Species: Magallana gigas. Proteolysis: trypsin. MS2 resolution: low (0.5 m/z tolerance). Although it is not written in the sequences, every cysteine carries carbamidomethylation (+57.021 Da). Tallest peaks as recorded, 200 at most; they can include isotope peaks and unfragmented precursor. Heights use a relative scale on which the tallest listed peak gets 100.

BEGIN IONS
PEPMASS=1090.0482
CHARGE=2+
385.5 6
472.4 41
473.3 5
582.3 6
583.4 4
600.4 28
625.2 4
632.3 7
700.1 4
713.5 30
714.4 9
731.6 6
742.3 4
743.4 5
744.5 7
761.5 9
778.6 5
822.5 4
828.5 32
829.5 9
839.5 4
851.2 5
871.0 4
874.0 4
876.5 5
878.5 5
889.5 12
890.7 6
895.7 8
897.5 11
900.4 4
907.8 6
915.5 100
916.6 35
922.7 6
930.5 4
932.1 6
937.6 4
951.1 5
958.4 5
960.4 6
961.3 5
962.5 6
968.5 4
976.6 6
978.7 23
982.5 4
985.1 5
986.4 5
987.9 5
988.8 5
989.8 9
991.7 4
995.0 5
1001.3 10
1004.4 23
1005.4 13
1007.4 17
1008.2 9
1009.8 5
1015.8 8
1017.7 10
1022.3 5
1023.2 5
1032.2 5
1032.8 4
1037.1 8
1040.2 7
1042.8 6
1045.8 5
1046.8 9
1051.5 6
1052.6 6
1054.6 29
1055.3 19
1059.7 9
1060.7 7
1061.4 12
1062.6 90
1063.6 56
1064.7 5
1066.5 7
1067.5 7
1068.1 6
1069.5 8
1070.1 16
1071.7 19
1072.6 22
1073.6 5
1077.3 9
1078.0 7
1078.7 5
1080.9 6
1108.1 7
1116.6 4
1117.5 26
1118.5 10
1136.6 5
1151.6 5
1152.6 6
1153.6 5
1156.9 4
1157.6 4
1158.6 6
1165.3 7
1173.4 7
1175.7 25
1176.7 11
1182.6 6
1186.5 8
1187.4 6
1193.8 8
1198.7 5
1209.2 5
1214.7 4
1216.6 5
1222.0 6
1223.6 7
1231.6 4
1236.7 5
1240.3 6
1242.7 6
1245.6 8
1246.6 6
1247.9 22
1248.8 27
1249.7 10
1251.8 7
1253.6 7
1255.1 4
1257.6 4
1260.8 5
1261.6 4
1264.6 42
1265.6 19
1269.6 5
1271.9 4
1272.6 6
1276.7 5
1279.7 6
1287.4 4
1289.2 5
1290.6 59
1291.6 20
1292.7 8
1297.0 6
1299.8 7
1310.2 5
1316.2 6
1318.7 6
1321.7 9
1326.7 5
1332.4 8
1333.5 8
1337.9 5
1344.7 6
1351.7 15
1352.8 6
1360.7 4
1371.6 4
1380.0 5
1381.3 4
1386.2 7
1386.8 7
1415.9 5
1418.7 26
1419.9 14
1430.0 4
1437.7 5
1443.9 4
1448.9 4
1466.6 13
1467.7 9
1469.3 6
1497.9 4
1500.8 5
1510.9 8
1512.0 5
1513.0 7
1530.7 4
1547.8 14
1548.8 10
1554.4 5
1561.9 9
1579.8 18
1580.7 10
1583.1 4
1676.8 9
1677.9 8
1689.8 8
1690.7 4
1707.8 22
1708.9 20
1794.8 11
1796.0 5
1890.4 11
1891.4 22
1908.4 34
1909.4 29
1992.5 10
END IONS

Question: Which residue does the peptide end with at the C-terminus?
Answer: It is arginine (R).

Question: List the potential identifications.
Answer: LFELEEQDLFSDLQSLPR (near certain, 99%)

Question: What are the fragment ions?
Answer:
m/z 472.4: y4
m/z 473.3: y4 13C
m/z 600.4: y5
m/z 632.3: b5
m/z 713.5: y6
m/z 714.4: y6 13C
m/z 743.4: b6-18
m/z 761.5: b6
m/z 828.5: y7
m/z 829.5: y7 13C
m/z 889.5: b7
m/z 897.5: y8-18
m/z 915.5: y8
m/z 916.6: y8 13C
m/z 976.6: a8
m/z 986.4: b8-18
m/z 1004.4: b8
m/z 1005.4: b8 13C
m/z 1062.6: y9
m/z 1063.6: y9 13C
m/z 1117.5: b9
m/z 1118.5: b9 13C
m/z 1157.6: y10-18
m/z 1158.6: y10-17
m/z 1175.7: y10
m/z 1176.7: y10 13C
m/z 1264.6: b10
m/z 1265.6: b10 13C
m/z 1290.6: y11
m/z 1291.6: y11 13C
m/z 1351.7: b11
m/z 1352.8: b11 13C
m/z 1418.7: y12
m/z 1419.9: y12 13C
m/z 1466.6: b12
m/z 1467.7: b12 13C
m/z 1530.7: y13-17
m/z 1547.8: y13
m/z 1548.8: y13 13C
m/z 1579.8: b13
m/z 1580.7: b13 13C
m/z 1676.8: y14
m/z 1677.9: y14 13C
m/z 1689.8: b14-18
m/z 1707.8: b14
m/z 1708.9: b14 13C
m/z 1794.8: b15
m/z 1796.0: b15 13C

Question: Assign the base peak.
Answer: At m/z 915.5 the ion is y8, which denotes the last 8 residues (SDLQSLPR), charge 1+.

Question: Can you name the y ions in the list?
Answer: y4, y5, y6, y7, y8, y9, y10, y11, y12, y13 and y14.

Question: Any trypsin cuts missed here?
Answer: It has none.